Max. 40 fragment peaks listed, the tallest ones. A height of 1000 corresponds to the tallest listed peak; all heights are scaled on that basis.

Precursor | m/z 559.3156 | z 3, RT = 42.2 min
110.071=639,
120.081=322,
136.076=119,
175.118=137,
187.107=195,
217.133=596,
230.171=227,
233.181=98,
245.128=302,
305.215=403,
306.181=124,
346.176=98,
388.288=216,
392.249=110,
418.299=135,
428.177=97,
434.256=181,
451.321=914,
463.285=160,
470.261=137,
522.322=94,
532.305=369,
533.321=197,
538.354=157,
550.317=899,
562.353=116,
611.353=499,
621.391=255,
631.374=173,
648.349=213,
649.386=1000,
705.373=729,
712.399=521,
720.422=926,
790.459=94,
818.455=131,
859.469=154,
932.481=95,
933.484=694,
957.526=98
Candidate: (tmtpro)-SASVAPFTC(cam)K(tmtpro) 99%
Chemical formula: C62[13C]14H124N14[15N]4O21S; Calculated monoisotopic mass: 1674.9260 Da; Precursor mass error: -0.6 ppm; Bond coverage: 9 of 9; Protein: Nuclear pore complex protein Nup153 (NUP153, P49790); Organism: Homo sapiens; Order not shown by the fragments: none
Peaks accounted for: {"y1": 451.321, "y2": 611.353, "y2++": 306.181, "y3": 712.399, "y4": 859.469, "b1": 392.249, "b2": 463.285, "b3": 550.317, "b4": 649.386, "b5": 720.422, "b3-H2O": 532.305, "b4-H2O": 631.374, "a3": 522.322, "a4": 621.391, "internal SV": 187.107, "internal PF-CO": 217.133, "internal PF": 245.128, "internal PFT": 346.176, "immonium F": 120.081, "intact tag": 305.215}

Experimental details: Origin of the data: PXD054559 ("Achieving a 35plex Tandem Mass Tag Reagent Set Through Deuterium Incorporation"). The material is from Homo sapiens. enzyme=trypsin. Fragmentation = HCD.